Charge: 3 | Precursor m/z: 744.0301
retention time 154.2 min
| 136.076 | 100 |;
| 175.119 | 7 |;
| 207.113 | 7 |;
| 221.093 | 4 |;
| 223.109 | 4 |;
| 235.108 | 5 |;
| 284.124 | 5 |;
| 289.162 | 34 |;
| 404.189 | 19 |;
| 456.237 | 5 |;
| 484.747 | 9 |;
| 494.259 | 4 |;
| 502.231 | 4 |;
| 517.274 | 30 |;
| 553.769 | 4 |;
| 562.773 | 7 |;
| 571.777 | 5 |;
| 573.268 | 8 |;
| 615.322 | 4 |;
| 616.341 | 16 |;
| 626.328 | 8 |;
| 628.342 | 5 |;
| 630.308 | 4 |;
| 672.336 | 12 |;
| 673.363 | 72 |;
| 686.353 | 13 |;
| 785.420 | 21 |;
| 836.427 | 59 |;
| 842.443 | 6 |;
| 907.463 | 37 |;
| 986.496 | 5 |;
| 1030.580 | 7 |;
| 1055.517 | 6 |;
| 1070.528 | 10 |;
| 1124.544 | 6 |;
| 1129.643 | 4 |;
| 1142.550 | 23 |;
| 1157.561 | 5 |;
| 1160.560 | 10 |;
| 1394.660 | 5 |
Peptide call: IPGEAFAVGSGSSYAYGVLDGGR
Match probability: 0.99
Lower-ranked matches: none found
Modifications: none
Chemical formula: C99H148N26O33
Theoretical neutral mass: 2229.0702 Da
Error: -0.8 ppm
Intensity explained: 85%
Cleavages seen: 14 of 22
Neutral mass: 2229.068 Da
Identified fragments: 136.08 (imm Y); 175.12 (y1); 207.11 (internal-YA-CO); 221.09 (internal-YG); 235.11 (internal-YA); 284.12 (internal-PGE); 289.16 (y3); 404.19 (y4); 502.23 (internal-PGEAF); 517.27 (y5); 573.27 (internal-PGEAFA); 616.34 (y6); 673.36 (y7); 686.35 (b7); 785.42 (b8); 836.43 (y8); 842.44 (b9); 907.46 (y9); 986.50 (b11); 1055.52 (b12-H2O); 1070.53 (y10); 1142.55 (b13-H2O); 1157.56 (y11); 1160.56 (b13); 1394.66 (b15)

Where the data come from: Protease for the digest: trypsin. For these measurements the instrument was Q Exactive and fragmentation was done by HCD.